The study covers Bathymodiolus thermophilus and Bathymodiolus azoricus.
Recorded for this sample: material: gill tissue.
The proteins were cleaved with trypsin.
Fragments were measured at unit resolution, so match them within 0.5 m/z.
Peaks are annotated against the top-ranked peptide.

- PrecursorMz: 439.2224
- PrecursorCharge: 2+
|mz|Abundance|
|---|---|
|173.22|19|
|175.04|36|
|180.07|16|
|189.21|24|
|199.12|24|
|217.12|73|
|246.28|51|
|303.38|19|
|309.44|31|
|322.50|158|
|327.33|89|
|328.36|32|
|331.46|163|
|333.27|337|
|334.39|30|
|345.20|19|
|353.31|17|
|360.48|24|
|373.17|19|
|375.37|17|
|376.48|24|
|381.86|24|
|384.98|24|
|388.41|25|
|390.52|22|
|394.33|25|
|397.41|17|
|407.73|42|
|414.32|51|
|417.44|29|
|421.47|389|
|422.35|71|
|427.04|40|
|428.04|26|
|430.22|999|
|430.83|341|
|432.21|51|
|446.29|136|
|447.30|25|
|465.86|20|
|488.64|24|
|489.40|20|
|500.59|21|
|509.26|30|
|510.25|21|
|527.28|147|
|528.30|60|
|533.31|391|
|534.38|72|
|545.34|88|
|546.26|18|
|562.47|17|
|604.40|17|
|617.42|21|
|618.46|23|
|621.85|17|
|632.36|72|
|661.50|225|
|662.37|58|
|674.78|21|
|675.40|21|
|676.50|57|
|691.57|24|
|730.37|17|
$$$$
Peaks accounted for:
246.28  y2
333.27  y3
446.29  y4
533.31  y5
661.50  y6
331.46  y6(2+)
217.12  b2
432.21  b4
545.34  b5
632.36  b6
322.50  y6-H2O(2+)
199.12  b2-H2O
327.33  b3-H2O
527.28  b5-H2O
189.21  a2
675.40  a7
430.22  parent-H2O(2+)
447.30  y4 13C
534.38  y5 13C
546.26  b5 13C
662.37  y6 13C
Best match: DTQSISAR
Conf.: very high
Other possibilities: none in contention
Modifications: none
Elemental formula: C34H60N12O15
Precursor mass error: +0.2 ppm
Explained intensity: 64%
Bonds covered: 5 of 7
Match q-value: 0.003
Precursor neutral mass: 876.430 Da